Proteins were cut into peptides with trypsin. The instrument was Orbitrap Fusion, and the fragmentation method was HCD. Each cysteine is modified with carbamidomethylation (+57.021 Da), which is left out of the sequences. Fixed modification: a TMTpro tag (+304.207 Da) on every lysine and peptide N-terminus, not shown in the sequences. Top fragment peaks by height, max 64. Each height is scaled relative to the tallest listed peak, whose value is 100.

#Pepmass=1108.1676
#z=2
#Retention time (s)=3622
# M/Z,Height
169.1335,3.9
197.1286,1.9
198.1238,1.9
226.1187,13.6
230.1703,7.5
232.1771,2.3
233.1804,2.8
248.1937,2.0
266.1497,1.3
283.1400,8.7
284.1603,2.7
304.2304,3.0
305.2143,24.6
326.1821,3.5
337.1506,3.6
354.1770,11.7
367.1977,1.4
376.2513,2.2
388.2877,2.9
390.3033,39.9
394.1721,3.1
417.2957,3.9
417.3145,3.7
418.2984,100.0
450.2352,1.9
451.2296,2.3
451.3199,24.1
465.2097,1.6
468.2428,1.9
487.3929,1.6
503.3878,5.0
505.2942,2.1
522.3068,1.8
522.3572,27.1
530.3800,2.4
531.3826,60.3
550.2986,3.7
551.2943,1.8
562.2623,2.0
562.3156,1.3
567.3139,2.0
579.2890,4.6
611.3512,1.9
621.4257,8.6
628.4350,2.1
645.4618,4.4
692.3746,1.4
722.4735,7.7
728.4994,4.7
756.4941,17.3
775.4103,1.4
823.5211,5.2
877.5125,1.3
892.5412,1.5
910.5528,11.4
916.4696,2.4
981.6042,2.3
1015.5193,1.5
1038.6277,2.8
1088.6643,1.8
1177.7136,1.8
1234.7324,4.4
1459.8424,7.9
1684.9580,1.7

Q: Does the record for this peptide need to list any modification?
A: None.

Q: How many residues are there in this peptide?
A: Peptide length = 16 residues.

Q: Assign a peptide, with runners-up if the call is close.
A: ILPQPQGAPVSTTVAK - very high

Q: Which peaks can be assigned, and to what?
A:
PV-CO internal 169.1335
PV internal 197.1286
PQ-CO internal 198.1238
PQ internal 226.1187
PVS-H2O internal 266.1497
PQG internal 283.1400
PVS internal 284.1603
tag ion 305.2143
QPQ internal 354.1770
a1 390.3033
b1 418.2984
PQPQ internal 451.2296
y1 451.3199
a2 503.3878
y2 522.3572
b2 531.3826
PQGAPV internal 550.2986
PQPQGA internal 579.2890
y3 621.4257
b3 628.4350
y4 722.4735
a4 728.4994
b4 756.4941
y5 823.5211
y6-H2O 892.5412
y6 910.5528
b6 981.6042
b7 1038.6277
y8-H2O 1088.6643
y9 1177.7136
y10 1234.7324
y12 1459.8424
y14 1684.9580

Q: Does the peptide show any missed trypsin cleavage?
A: No site was missed.

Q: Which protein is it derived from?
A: RIMS-binding protein 2 (Rimbp2, Q9JIR1), residues 652 to 667.

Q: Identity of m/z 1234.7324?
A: You are looking at y10 at m/z 1234.7324, which corresponds to the last 10 residues (GAPVSTTVAK), charge 1+.